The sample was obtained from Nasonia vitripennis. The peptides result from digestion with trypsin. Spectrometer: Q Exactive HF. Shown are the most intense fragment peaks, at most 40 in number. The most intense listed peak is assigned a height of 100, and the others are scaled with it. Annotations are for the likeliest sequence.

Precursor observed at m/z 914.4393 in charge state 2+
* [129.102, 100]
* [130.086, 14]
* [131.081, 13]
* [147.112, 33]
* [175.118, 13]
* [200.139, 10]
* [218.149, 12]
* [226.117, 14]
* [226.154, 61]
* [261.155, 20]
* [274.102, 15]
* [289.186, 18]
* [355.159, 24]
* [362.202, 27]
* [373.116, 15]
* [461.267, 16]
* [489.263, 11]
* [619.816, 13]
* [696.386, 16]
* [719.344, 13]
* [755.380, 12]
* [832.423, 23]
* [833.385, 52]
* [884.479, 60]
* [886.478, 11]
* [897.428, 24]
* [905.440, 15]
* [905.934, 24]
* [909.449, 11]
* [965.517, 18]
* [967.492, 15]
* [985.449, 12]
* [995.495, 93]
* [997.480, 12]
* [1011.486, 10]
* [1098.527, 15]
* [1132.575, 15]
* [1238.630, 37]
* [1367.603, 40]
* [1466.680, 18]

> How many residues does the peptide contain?
A total of 15 residues.

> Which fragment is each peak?
y1-18 = 129.10; y1-17 = 130.09; y1 = 147.11; y2 = 261.16; y3 = 362.20; int(PC[+57.0215]D) = 373.12; y4 = 461.27; b6 = 719.34; b7 = 832.42; y7 = 833.39; precursor-18(2+) = 905.44; precursor-17(2+) = 905.93; a8 = 967.49; b8 = 995.50; b11 = 1367.60; b12 = 1466.68

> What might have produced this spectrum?
YGNRVELYPC[+57.0215]DVTNK, 99%

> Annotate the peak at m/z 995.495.
Identity of m/z 995.495: b8 - the first 8 residues (YGNRVELY), charge 1+.

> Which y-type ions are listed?
y1, y2, y3, y4 and y7.

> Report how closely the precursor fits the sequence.
With a calculated m/z of 914.4383, the error comes to +1.0 ppm.